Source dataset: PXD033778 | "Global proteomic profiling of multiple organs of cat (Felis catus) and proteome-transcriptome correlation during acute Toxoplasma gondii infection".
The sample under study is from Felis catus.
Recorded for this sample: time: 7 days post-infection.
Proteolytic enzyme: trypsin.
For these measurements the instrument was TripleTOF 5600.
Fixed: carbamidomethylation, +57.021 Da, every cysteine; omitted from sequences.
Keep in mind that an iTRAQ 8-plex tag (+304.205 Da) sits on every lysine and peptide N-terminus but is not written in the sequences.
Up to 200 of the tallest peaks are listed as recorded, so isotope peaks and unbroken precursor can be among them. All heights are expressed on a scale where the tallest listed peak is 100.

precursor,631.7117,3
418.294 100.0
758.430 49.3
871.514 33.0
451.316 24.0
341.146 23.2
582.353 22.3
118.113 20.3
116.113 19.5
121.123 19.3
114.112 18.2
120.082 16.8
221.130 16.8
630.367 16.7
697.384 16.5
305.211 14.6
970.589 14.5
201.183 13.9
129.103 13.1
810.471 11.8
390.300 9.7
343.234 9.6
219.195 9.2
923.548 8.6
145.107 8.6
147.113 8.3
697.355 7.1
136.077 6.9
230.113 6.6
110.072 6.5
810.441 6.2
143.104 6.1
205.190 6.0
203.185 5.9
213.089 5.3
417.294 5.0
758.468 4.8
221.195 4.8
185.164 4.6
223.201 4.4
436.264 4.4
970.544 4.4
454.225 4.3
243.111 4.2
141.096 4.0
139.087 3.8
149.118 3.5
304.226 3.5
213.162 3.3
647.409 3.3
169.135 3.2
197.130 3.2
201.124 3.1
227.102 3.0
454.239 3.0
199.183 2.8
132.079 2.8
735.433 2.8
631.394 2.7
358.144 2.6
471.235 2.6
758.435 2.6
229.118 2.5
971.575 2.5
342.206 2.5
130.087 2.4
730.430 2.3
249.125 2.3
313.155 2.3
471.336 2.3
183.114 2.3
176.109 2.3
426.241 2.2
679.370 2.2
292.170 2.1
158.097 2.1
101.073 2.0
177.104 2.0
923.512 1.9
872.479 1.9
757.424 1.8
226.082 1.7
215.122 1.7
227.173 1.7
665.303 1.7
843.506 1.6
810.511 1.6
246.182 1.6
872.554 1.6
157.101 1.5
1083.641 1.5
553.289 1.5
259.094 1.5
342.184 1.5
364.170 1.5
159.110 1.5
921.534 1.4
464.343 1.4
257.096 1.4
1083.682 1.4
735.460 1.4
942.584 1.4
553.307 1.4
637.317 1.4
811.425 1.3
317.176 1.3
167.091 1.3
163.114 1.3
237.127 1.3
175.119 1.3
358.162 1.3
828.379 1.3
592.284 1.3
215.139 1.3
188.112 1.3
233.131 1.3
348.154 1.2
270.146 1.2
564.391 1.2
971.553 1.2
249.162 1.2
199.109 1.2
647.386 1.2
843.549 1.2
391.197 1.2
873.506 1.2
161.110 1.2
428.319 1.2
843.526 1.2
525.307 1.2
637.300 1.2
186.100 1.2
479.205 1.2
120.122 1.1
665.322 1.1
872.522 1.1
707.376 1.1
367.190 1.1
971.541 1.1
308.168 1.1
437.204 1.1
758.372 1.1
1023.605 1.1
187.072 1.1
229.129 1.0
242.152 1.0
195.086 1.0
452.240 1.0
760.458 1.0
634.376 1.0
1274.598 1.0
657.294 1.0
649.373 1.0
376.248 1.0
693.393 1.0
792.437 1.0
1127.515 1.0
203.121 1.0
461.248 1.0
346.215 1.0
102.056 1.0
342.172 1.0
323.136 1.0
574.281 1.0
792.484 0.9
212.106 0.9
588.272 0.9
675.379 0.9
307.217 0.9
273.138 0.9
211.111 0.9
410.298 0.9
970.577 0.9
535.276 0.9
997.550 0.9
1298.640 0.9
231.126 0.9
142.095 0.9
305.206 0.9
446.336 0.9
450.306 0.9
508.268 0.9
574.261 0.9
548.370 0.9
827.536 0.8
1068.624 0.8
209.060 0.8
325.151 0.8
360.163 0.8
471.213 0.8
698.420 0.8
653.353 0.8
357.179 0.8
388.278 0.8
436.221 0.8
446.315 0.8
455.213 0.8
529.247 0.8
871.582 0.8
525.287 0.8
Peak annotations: 418.294 (b1) | 871.514 (b5) | 451.316 (y1) | 341.146 (PDQ internal) | 582.353 (y2) | 118.113 (tag reporter) | 116.113 (tag reporter) | 121.123 (tag reporter) | 114.112 (tag reporter) | 697.384 (y3) | 305.211 (cleaved tag) | 970.589 (b6) | 810.471 (y4) | 390.300 (a1) | 923.548 (y5) | 454.225 (PDQL internal) | 758.435 (b4) | 679.370 (y3-H2O) | 1083.682 (b7) | 942.584 (a6) | 843.526 (a5) | 120.122 (tag reporter) | 872.522 (b5 iso1)
Match: IPDQLVILDMK [0.99]
Modified residues: only the fixed ones | Elemental formula: C72[13C]14H149N19[15N]2O23S | Monoisotopic mass: 1892.1266 Da | Precursor mass error: -7.0 ppm | Matched intensity: 44% | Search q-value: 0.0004 | Protein: GOLD domain-containing protein (TMED10, A0ABI7YFN7) | Residues: 117-127 | Species: Felis catus | Observed mass: 1892.113 Da